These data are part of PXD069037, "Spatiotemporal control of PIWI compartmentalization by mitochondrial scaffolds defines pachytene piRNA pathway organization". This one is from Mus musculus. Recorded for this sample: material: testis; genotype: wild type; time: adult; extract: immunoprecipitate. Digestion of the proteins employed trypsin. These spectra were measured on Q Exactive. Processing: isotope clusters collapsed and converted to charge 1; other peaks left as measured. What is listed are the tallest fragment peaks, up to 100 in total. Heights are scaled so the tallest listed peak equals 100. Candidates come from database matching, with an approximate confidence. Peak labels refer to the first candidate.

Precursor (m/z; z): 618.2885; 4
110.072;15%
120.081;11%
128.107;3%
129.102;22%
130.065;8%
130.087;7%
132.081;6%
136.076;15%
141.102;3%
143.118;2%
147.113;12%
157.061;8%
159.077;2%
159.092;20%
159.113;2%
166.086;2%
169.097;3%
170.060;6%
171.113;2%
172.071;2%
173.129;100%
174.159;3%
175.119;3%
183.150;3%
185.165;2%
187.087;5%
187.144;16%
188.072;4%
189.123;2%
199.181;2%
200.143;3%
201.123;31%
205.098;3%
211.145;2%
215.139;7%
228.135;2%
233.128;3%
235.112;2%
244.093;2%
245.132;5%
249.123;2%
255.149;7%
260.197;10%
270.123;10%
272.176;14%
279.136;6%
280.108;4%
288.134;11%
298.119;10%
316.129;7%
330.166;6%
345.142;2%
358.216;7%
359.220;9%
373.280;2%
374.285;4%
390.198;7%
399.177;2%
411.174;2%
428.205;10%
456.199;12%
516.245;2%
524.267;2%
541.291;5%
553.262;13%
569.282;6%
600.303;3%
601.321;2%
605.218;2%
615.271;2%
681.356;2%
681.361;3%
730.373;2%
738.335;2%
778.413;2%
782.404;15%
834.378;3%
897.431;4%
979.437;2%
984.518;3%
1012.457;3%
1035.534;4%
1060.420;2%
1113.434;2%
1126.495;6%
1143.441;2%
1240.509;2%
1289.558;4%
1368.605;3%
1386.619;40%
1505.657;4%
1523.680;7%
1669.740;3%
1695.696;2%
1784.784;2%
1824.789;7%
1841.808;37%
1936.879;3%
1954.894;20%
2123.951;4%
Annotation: 110.072 Imm-H, 120.081 Imm-F, 129.102 y1-18, 130.087 y1-17, 136.076 Imm-Y, 143.118 internal IG-28, 147.113 y1, 159.092 Imm-W, 171.113 internal IG, 172.071 internal GN, 173.129 a2, 187.087 y3-17^2, 201.123 b2, 244.093 internal NE, 288.134 internal EW-28, 298.119 internal EW-18, 316.129 internal EW, 330.166 b3, 390.198 y3, 399.177 internal NFH, 456.199 internal GNFH, 516.245 b4, 553.262 y4, 605.218 internal PYNDD, 681.356 y5, 782.404 y6, 897.431 y7, 1012.457 y8, 1126.495 y9, 1289.558 y10, 1368.605 y11-18, 1386.619 y11, 1505.657 y12-18, 1523.680 y12, 1784.784 y14, 1824.789 y15-17, 1841.808 y15, 1936.879 y16-18, 1954.894 y16, 2123.951 y17-17
Assignment: SLEWIGNFHPYNDDTKYNEK
Estimated confidence: near certain, 99%
Alternatives: none
Modifications: none
Molecular formula: C112H156N28O36
Monoisotopic mass: 2469.1237 Da
Precursor error: +0.5 ppm
Matched intensity: 66%
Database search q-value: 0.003